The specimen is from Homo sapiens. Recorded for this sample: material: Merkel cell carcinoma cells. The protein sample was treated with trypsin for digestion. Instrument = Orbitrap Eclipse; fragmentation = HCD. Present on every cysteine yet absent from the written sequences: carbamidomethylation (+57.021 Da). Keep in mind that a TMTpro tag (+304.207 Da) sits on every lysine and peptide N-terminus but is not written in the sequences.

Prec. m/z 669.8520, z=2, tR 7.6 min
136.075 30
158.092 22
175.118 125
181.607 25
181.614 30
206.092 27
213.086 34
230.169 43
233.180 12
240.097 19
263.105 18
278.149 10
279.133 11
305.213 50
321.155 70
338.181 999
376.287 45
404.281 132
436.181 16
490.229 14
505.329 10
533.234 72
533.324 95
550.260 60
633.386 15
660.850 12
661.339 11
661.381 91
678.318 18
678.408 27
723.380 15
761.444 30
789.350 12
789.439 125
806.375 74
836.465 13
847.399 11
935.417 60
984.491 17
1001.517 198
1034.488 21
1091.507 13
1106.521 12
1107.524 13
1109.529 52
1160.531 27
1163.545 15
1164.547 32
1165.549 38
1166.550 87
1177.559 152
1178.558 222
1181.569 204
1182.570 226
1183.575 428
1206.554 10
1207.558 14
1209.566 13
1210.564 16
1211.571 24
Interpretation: VEQQPDYR
Confidence: 99%
Chemical formula: C52[13C]7H92N14[15N]2O19 | Calculated monoisotopic mass: 1337.6900 Da | Precursor mass error: -0.4 ppm | Share of listed intensity explained: 56% | Backbone bonds with an ion: 6 of 7 | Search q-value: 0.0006 | Protein: Afadin (AFDN, P55196) | Species: Homo sapiens | Measured neutral mass: 1337.689 Da | Order not shown by the fragments: P5-D6
Peak annotations:
136.075 30 imm(Y)
158.092 22 y1-NH3+
175.118 125 y1+
181.607 25 none
181.614 30 none
206.092 27 none
213.086 34 PD internal
230.169 43 none
233.180 12 none
240.097 19 none
263.105 18 none
278.149 10 none
279.133 11 none
305.213 50 tag ion
321.155 70 y2-NH3+
338.181 999 y2+
376.287 45 a1+
404.281 132 b1+
436.181 16 y3-NH3+
490.229 14 none
505.329 10 a2+
533.234 72 y4-NH3+
533.324 95 b2+
550.260 60 y4+
633.386 15 a3+
660.850 12 parent-H2O++
661.339 11 parent-NH3++
661.381 91 b3+
678.318 18 y5+
678.408 27 none
723.380 15 none
761.444 30 a4+
789.350 12 y6-NH3+
789.439 125 b4+
806.375 74 y6+
836.465 13 none
847.399 11 none
935.417 60 y7+
984.491 17 b6-NH3+
1001.517 198 b6+
1034.488 21 none
1091.507 13 none
1106.521 12 none
1107.524 13 none
1109.529 52 none
1160.531 27 none
1163.545 15 none
1164.547 32 none
1165.549 38 none
1166.550 87 none
1177.559 152 none
1178.558 222 none
1181.569 204 none
1182.570 226 none
1183.575 428 none
1206.554 10 none
1207.558 14 none
1209.566 13 none
1210.564 16 none
1211.571 24 none